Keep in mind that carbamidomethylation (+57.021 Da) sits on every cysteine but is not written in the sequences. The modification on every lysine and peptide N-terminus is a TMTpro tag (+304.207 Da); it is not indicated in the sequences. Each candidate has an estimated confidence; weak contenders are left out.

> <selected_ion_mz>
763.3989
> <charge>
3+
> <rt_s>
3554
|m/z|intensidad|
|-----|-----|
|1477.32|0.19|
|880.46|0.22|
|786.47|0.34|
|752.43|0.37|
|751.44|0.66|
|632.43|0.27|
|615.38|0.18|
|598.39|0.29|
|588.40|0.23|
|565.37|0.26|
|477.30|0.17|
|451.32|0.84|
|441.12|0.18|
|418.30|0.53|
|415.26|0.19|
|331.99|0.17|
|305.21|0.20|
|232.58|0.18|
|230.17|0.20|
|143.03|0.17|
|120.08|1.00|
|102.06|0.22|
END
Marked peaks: [(451.32, "y1+ +K"), (598.39, "y2+ +F"), (786.47, "y4+ +ST"), (418.30, "b1+ +L"), (565.37, "b2+ +F"), (751.44, "b4+ +GE"), (880.46, "b5+ +E"), (102.06, "E immonium"), (120.08, "F immonium"), (305.21, "intact tag")]
Hits:
- LFGEESCDFLSTFK [near certain]
Mods: only the fixed ones | Calculated mass: 2287.1692 Da | Explained intensity: 64% | Measured neutral mass: 2287.175 Da

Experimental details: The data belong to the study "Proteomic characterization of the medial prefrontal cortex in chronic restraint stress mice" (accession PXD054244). The sample derives from Mus musculus. Digest: trypsin. Instrument for these spectra: Orbitrap Fusion Lumos.